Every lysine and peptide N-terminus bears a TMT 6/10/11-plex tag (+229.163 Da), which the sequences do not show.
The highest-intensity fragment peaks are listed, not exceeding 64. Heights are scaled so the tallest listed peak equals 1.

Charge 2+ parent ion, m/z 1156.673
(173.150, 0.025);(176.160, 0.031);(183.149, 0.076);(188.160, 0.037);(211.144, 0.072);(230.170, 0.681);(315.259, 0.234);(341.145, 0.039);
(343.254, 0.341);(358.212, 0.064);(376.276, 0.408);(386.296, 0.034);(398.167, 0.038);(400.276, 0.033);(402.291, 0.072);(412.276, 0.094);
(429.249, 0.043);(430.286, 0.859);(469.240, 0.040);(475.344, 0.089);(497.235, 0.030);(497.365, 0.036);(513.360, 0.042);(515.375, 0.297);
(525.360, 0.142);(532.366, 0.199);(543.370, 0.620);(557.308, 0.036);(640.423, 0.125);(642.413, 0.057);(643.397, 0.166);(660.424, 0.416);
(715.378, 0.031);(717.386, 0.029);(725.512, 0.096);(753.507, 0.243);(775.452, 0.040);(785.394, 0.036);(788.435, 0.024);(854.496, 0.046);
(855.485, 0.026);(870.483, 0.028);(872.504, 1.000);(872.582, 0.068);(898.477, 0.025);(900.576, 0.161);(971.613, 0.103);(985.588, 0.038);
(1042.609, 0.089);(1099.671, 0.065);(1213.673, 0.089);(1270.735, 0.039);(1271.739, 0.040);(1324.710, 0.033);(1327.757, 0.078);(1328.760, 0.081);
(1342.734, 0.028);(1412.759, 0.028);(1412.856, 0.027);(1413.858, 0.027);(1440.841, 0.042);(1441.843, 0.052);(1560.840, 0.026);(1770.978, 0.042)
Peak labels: 376.276 y1 +K | 475.344 y2 +V | 532.366 y3 +G | 660.424 y4 +Q | 775.452 y5 +D | 872.504 y6 +P | 985.588 y7 +I | 1042.609 y8 +G | 1213.673 y10 +GN | 1412.759 y12 +AQ | 343.254 b1 +I | 430.286 b2 +S | 543.370 b3 +L | 640.423 b4 +P | 753.507 b5 +I | 900.576 b6 +F | 971.613 b7 +A | 1099.671 b8 +Q | 1270.735 b10 +GN | 1327.757 b11 +G | 1440.841 b12 +I | 642.413 y4-H2O | 643.397 y4-NH3 | 854.496 y6-H2O | 855.485 y6-NH3 | 1324.710 y11-NH3 | 412.276 b2-H2O | 525.360 b3-H2O | 315.259 a1 | 402.291 a2 | 515.375 a3 | 725.512 a5 | 872.582 a6 | 183.149 LP-CO internal | 211.144 LP internal | 341.145 PDQ internal | 358.212 PIF internal | 398.167 PDQG internal | 429.249 PIFA internal | 497.235 PDQGV internal | 557.308 PIFAQ internal | 230.170 tag ion | 1271.739 b10+i | 1328.760 b11+i | 1441.843 b12+i
Likeliest peptide: ISLPIFAQGNGIPDQGVK, probability 99%
Calculated monoisotopic mass: 2311.3306 Da
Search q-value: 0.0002
From protein: Laminin subunit gamma-1 (LanB2, P15215)
Position in protein: 623-640

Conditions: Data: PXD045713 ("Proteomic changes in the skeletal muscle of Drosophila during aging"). The sample comes from Drosophila melanogaster. Sample conditions: run type: fraction series; strain: w1118; material: thorax (skeletal muscle), male; mixed conditions: age 1 week and 8 weeks; fraction: 15. Digestion was done with trypsin. Instrument: Orbitrap Fusion; fragmentation: HCD.